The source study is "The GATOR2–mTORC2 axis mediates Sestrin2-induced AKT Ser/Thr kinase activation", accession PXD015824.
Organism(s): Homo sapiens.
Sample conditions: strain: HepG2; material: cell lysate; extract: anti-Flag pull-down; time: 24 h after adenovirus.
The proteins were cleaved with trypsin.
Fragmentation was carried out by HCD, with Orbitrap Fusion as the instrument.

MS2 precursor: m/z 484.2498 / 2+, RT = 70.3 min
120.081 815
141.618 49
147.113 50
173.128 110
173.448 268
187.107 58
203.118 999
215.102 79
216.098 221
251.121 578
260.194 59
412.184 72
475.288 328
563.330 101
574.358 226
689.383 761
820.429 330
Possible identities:
1. FMDVSQLK	almost certain
Intensity explained: 69% | Protein match: Zinc finger and BTB domain-containing protein 24 (ZBTB24, O43167) | Residues: 415-422 | Observed mass: 966.485 Da | Order taken from the database: S5-Q6
Ions assigned:
120.081 815 imm(F)
141.618 49 ?
147.113 50 y1
173.128 110 ?
173.448 268 ?
187.107 58 int(VS)
203.118 999 ?
215.102 79 int(DV)
216.098 221 int(SQ)
251.121 578 a2
260.194 59 y2
412.184 72 ?
475.288 328 y4
563.330 101 ?
574.358 226 y5
689.383 761 y6
820.429 330 y7